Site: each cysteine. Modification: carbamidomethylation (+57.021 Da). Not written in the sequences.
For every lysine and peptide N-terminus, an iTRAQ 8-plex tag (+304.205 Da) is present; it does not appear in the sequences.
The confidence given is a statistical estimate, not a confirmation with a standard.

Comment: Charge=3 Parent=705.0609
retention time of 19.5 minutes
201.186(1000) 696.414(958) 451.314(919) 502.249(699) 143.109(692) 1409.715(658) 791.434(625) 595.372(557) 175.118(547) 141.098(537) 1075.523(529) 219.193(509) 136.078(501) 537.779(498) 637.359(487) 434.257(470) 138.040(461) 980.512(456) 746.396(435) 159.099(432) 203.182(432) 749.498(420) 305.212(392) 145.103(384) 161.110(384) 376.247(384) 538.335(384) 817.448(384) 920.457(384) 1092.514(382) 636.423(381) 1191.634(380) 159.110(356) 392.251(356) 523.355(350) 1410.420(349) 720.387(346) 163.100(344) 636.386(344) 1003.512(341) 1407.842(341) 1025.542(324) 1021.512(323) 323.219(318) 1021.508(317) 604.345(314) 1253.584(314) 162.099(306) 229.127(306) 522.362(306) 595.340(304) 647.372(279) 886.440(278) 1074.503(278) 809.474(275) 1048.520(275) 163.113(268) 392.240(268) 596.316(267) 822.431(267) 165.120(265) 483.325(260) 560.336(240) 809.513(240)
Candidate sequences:
* ETQGAETAVLLTGSK 0.99
Formula: C77[13C]14H157N23[15N]2O31; Theoretical neutral mass: 2112.1888 Da; Backbone bonds with an ion: 10 of 14; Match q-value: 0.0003; Stretches of unproven order: T2-G4, A8-V9, G13-S14
Labelled peaks:
201.186(1000) [n/a] 696.414(958) [y4] 451.314(919) [y1] 502.249(699) [n/a] 143.109(692) [n/a] 1409.715(658) [n/a] 791.434(625) [b5] 595.372(557) [y3] 175.118(547) [n/a] 141.098(537) [n/a] 1075.523(529) [b8-NH3] 219.193(509) [n/a] 136.078(501) [n/a] 537.779(498) [n/a] 637.359(487) [n/a] 434.257(470) [b1] 138.040(461) [n/a] 980.512(456) [n/a] 746.396(435) [n/a] 159.099(432) [n/a] 203.182(432) [n/a] 749.498(420) [n/a] 305.212(392) [intact tag] 145.103(384) [n/a] 161.110(384) [n/a] 376.247(384) [n/a] 538.335(384) [y8-NH3++] 817.448(384) [n/a] 920.457(384) [b6] 1092.514(382) [n/a] 636.423(381) [n/a] 1191.634(380) [b9] 159.110(356) [n/a] 392.251(356) [n/a] 523.355(350) [n/a] 1410.420(349) [n/a] 720.387(346) [b4] 163.100(344) [n/a] 636.386(344) [n/a] 1003.512(341) [b7-H2O] 1407.842(341) [n/a] 1025.542(324) [n/a] 1021.512(323) [b7] 323.219(318) [n/a] 1021.508(317) [n/a] 604.345(314) [n/a] 1253.584(314) [n/a] 162.099(306) [n/a] 229.127(306) [n/a] 522.362(306) [n/a] 595.340(304) [n/a] 647.372(279) [n/a] 886.440(278) [n/a] 1074.503(278) [n/a] 809.474(275) [n/a] 1048.520(275) [n/a] 163.113(268) [n/a] 392.240(268) [n/a] 596.316(267) [n/a] 822.431(267) [n/a] 165.120(265) [n/a] 483.325(260) [n/a] 560.336(240) [n/a] 809.513(240) [y5]

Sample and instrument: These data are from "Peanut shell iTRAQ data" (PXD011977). Sample organism: Arachis hypogaea. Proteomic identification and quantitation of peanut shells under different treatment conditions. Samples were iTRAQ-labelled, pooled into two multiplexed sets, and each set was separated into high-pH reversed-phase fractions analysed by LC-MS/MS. The sample: run type: fraction series; material: shell; extract: high-pH reversed-phase peptide fraction; itraq channels: mixed treatment conditions. Proteolytic enzyme: trypsin. Instrument | TripleTOF 5600.